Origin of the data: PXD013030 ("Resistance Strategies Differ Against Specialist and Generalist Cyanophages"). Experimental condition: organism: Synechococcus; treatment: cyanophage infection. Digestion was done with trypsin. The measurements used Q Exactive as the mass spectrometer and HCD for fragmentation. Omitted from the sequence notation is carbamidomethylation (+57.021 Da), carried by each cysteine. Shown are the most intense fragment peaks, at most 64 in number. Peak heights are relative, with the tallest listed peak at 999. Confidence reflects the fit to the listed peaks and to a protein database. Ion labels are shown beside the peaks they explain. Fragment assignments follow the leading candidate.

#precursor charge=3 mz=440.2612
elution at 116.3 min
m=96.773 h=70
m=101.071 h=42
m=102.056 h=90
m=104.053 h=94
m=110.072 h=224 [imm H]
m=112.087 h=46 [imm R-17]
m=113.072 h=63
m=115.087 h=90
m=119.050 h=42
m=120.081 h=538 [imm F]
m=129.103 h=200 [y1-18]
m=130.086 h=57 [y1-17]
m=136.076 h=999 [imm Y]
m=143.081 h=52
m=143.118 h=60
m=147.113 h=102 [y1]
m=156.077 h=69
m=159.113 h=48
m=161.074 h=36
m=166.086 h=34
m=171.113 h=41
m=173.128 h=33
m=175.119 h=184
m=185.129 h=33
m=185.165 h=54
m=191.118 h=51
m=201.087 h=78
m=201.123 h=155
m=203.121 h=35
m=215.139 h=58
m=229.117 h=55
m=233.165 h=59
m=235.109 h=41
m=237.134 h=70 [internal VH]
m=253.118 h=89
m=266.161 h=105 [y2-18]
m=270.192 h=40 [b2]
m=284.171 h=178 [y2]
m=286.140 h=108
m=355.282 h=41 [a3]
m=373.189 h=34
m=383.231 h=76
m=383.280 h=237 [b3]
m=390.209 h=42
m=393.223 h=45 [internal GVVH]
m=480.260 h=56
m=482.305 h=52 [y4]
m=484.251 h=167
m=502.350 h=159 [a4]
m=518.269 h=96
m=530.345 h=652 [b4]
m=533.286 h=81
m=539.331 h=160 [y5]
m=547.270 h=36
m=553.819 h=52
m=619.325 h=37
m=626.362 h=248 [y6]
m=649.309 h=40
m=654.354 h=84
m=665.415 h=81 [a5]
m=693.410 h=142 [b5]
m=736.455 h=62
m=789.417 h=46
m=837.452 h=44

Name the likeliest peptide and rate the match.
RILFYSGVVHK
ID confidence: 99%

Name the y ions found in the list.
y1, y2, y4, y5 and y6.

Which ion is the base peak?
The peak at m/z 136.076 belongs to imm Y, i.e. the immonium ion of tyrosine.

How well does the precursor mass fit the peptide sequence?
We calculate m/z 440.2592, so the error is +4.6 ppm.

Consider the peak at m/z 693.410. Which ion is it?
The signal at m/z 693.410 corresponds to b5, namely the first 5 residues (RILFY), charge 1+.